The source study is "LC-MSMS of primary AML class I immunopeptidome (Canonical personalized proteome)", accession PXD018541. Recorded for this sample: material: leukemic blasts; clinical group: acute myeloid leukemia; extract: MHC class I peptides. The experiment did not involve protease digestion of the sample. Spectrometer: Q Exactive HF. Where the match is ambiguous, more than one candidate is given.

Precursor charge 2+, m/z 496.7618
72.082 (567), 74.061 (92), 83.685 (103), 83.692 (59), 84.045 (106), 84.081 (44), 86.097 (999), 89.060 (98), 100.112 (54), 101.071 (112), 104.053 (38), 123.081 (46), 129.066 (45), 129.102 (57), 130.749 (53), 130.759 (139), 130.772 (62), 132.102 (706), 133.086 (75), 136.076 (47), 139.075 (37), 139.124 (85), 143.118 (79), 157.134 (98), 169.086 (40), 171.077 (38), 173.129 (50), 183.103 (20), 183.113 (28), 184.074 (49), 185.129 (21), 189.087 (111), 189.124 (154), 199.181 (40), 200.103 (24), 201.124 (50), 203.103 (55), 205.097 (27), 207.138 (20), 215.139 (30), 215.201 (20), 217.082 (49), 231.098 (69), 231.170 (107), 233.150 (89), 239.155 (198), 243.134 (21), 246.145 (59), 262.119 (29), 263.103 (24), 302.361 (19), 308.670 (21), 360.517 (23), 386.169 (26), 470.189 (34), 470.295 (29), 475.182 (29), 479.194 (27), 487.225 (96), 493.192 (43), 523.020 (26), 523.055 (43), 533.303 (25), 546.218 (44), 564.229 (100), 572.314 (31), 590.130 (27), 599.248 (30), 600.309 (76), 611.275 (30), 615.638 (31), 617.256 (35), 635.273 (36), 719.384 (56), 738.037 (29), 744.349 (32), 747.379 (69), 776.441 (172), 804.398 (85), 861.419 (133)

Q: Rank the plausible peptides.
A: SENRIFGGL (0.99)

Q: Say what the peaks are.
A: immonium E-18 (84.045) | immonium L/I (86.097) | y1 (132.102) | a2 (189.087) | y2 (189.124) | int FG (205.097) | b2 (217.082) | y3 (246.145) | int FGG (262.119) | b4 (487.225) | a5 (572.314) | b5 (600.309) | a6 (719.384) | b6 (747.379) | y7 (776.441) | b7 (804.398) | b8 (861.419)

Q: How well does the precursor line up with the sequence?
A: theoretical_mz=496.7616; error=+0.4 ppm.